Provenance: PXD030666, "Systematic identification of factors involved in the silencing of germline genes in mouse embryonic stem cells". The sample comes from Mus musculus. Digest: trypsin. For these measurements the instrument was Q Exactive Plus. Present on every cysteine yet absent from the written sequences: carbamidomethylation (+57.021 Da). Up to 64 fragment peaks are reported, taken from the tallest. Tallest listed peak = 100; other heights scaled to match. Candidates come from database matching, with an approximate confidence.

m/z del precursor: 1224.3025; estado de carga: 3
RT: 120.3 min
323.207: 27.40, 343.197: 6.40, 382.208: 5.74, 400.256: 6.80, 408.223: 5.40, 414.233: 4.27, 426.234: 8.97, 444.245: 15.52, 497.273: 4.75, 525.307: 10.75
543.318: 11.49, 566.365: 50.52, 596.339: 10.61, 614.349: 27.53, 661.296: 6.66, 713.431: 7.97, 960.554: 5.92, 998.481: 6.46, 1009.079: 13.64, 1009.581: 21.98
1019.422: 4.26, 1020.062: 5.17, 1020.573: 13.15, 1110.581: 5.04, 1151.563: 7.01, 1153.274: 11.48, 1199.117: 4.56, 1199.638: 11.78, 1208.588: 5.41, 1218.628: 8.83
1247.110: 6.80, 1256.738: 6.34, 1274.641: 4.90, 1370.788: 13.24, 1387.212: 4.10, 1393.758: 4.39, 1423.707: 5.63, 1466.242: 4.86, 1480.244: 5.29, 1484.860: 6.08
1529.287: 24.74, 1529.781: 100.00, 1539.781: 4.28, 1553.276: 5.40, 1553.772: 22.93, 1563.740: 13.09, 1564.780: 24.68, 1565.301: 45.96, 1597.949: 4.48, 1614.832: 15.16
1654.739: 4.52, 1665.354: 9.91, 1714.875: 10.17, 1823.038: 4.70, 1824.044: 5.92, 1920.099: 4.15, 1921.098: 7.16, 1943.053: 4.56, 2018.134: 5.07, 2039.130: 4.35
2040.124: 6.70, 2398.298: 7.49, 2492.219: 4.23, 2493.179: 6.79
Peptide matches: unidentified
Observed mass: 3669.886 Da